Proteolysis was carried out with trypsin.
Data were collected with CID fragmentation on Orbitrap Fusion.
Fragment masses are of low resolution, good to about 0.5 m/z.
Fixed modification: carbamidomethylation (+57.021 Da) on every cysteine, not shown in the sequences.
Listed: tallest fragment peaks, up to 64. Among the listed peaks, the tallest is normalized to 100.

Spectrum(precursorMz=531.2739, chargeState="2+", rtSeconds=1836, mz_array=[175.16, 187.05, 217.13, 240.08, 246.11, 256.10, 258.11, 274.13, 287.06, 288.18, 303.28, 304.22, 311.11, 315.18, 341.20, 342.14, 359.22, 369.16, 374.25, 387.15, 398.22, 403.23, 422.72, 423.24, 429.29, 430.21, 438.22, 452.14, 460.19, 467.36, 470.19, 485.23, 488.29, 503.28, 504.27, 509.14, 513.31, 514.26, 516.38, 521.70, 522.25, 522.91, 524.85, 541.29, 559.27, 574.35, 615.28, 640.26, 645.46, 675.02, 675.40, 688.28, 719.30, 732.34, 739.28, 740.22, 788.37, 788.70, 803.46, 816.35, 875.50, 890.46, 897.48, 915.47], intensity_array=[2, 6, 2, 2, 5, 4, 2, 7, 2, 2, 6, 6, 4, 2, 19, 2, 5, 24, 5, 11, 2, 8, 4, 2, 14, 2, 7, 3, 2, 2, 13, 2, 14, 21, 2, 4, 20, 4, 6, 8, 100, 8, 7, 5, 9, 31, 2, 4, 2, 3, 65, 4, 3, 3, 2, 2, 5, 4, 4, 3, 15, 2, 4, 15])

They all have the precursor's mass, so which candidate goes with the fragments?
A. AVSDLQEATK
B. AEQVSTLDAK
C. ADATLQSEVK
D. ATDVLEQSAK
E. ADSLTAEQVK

The answer is E.

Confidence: 0.99
Interpreted peaks: {"374.25": "y3 +QVK", "503.28": "y4 +E", "574.35": "y5 +A", "675.40": "y6 +T", "875.50": "y8 +SL", "438.22": "y8 2+", "187.05": "b2 +AD", "274.13": "b3 +S", "387.15": "b4 +L", "488.29": "b5 +T", "559.27": "b6 +A", "688.28": "b7 +E", "816.35": "b8 +Q", "915.47": "b9 +V", "429.29": "y8-H2O 2+", "256.10": "b3-H2O", "369.16": "b4-H2O", "470.19": "b5-H2O", "541.29": "b6-H2O", "897.48": "b9-H2O", "359.22": "a4", "522.25": "precursor-H2O 2+", "504.27": "y4 isotope"}